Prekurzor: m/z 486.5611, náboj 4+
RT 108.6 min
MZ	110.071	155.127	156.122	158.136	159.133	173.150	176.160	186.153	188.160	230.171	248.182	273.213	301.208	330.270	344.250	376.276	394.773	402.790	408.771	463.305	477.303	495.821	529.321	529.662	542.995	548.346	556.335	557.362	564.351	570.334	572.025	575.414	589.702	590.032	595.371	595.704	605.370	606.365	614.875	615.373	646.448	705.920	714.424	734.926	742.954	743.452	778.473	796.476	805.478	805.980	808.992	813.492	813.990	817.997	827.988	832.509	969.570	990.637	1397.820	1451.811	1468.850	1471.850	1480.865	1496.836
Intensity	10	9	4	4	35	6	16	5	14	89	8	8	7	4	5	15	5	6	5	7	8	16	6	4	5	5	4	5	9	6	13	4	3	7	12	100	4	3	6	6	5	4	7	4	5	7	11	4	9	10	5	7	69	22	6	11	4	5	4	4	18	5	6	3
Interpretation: (+229.16)-AGK(+229.16)THGEAK(+229.16)K(+229.16) (confident, 99%)
PTMs: a TMT 6/10/11-plex tag on the N-terminus, a TMT 6/10/11-plex tag on K3, a TMT 6/10/11-plex tag on K9 and a TMT 6/10/11-plex tag on K10
Molecular formula: C75[13C]16H155N19[15N]4O22
Monoisotopic mass: 1942.2135 Da
Precursor mass error: +0.9 ppm
Explained intensity: 28%
Cleavages seen: 6 of 9
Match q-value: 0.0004
From protein: Nucleolin (Ncl, P09405)
Position in protein: 7-16
Organism: Mus musculus
Measured neutral mass: 1942.215 Da
Peak labels: 230.171 intact tag | 495.821 y5^2 | 376.276 y1 | 110.071 imm H | 564.351 y6^2 | 273.213 a1 | 477.303 b5^2 | 301.208 b1 | 402.790 y3^2 | 615.373 y7^2 isotope | 614.875 y7^2 | 570.334 b7^2 | 990.637 y5 | 408.771 b4^2 | 548.346 y9^3 | 606.365 y7-NH3^2

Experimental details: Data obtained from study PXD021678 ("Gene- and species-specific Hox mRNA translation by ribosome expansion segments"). Biological source: Mus musculus. Recorded for this sample: strain: C3H/10T1/2; material: cell lysate; extract: 4xS1m aptamer RNA pulldown, RNase A eluate. The proteins had been digested by trypsin. Acquisition details: instrument LTQ Orbitrap Elite, fragmentation HCD.